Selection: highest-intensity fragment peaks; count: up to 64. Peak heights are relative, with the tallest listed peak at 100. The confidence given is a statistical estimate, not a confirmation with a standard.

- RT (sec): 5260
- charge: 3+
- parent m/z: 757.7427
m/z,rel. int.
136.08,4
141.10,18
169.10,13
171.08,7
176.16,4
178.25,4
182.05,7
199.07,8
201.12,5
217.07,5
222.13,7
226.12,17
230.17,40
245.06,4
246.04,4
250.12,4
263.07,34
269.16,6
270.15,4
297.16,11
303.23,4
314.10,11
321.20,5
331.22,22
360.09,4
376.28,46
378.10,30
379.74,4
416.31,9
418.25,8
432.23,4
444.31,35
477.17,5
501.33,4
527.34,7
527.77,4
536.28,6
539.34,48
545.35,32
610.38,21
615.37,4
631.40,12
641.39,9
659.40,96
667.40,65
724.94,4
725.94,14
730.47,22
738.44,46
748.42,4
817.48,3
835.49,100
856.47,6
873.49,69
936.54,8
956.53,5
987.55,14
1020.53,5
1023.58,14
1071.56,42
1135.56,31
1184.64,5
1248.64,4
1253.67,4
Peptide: (tmt)-TITNVDM(ox)DLSTPAGAYK(tmt)
Assignment confidence: very strong
Alternatives: none
Formula: C93[13C]8H165N21[15N]2O33S
Error: +8.5 ppm
Backbone bonds with an ion: 15 of 16
From protein: GerMN domain-containing protein (Dhaf_0896, B8FY72)
Neutral mass: 2270.206 Da
Labelled peaks:
| m/z | ion |
|---|---|
| 136.08 | Y immonium |
| 141.10 | int. PA-CO |
| 169.10 | int. PA |
| 201.12 | int. LS |
| 226.12 | int. PAG |
| 230.17 | intact tag |
| 263.07 | int. DM(ox) |
| 270.15 | int. TPA |
| 297.16 | int. PAGA |
| 303.23 | a1 |
| 331.22 | b1 |
| 376.28 | y1 |
| 378.10 | int. DM(ox)D |
| 416.31 | a2 |
| 418.25 | y6 2+ |
| 444.31 | b2 |
| 477.17 | int. VDM(ox)D |
| 527.34 | b3-H2O |
| 539.34 | y2 |
| 545.35 | b3 |
| 610.38 | y3 |
| 631.40 | a4 |
| 641.39 | b4-H2O |
| 659.40 | b4 |
| 667.40 | y4 |
| 738.44 | y5 |
| 835.49 | y6 |
| 856.47 | b6-NH3 |
| 873.49 | b6 |
| 936.54 | y7 |
| 956.53 | b7-CH4SO |
| 1020.53 | b7 |
| 1023.58 | y8 |
| 1071.56 | b8-CH4SO |
| 1135.56 | b8 |
| 1184.64 | b9-CH4SO |
| 1248.64 | b9 |

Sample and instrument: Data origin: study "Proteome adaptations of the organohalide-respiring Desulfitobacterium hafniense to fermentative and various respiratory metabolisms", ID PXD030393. Material from Desulfitobacterium hafniense DCB-2 was analysed. Recorded for this sample: strain: DCB-2; material: cells; extract: OFF-Gel peptide fraction; fraction: 01. Digestion protease: trypsin. How were the spectra acquired? On Orbitrap Fusion Lumos, using HCD.